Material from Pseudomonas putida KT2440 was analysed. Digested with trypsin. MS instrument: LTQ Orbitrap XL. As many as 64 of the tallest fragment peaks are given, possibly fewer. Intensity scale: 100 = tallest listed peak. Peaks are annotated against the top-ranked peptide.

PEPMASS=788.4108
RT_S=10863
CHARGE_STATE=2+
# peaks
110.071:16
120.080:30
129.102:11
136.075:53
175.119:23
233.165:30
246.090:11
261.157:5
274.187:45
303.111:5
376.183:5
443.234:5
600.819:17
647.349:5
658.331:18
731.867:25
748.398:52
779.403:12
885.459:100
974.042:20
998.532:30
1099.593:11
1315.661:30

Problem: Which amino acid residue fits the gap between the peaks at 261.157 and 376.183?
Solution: The gap equals 115.026 and corresponds to aspartate (D), which has a residue mass of 115.027.

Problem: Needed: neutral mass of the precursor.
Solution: That works out to 1574.807 Da: (m/z − 1.00728) × 2.

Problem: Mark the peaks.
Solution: y1 +R = 175.12, y2 +V = 274.19, y5 +LME = 647.35, y6 +T = 748.40, y7 +H = 885.46, y7^2 = 443.23, y8 +L = 998.53, y9 +T = 1099.59, y10^2 +T = 600.82, y11 +D = 1315.66, y11^2 = 658.33, y12^2 +F = 731.87, b2 +IF = 261.16, b3 +D = 376.18, a2 = 233.17, precursor-H2O^2 = 779.40, imm H = 110.07, imm F = 120.08

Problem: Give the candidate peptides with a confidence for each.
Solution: IFDTTLHTLMEVR, 99%